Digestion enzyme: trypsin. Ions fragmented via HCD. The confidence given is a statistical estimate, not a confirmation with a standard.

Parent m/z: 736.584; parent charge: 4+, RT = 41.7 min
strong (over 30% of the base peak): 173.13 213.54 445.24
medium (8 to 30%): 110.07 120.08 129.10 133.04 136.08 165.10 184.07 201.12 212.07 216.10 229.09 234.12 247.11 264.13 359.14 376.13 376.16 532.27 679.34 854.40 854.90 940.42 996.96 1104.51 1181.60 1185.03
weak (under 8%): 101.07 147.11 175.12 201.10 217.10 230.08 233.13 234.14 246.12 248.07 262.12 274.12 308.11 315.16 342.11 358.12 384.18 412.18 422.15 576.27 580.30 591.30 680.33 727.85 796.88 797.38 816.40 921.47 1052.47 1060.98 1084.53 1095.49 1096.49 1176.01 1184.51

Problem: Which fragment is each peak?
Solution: 147.11 -> y_1, 234.14 -> y_2, 445.24 -> y_4, 532.27 -> y_5, 679.34 -> y_6, 816.40 -> y_7, 796.88 -> y_13(2+), 854.40 -> y_14(2+), 940.42 -> y_16(2+), 996.96 -> y_17(2+), 1060.98 -> y_18(2+), 1104.51 -> y_19(2+), 1184.51 -> y_20(2+), 201.12 -> b_2, 315.16 -> b_3, 576.27 -> b_5, 129.10 -> y_1-H2O, 1052.47 -> y_18-NH3(2+), 1095.49 -> y_19-H2O(2+), 1176.01 -> y_20-NH3(2+), 412.18 -> b_4-NH3, 173.13 -> a_2, 201.10 -> internal-NN-CO, 216.10 -> internal-SQ, 229.09 -> internal-NN, 234.12 -> internal-NF-CO, 248.07 -> internal-C(cam)S, 262.12 -> internal-NF, 308.11 -> internal-FC(cam), 358.12 -> internal-C(cam)SQ-H2O, 376.13 -> internal-C(cam)SQ, 376.16 -> internal-NNF, 422.15 -> internal-NFC(cam), 101.07 -> imm(Q), 110.07 -> imm(H), 120.08 -> imm(F), 133.04 -> imm(C(cam)), 136.08 -> imm(Y), 797.38 -> y_13(2+) isotope, 854.90 -> y_14(2+) isotope

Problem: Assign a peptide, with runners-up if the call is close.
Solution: SLNNFC(cam)SQIGDDRPISYC(cam)HFSPNSK
Confidence: very high, 99%
Next best: none close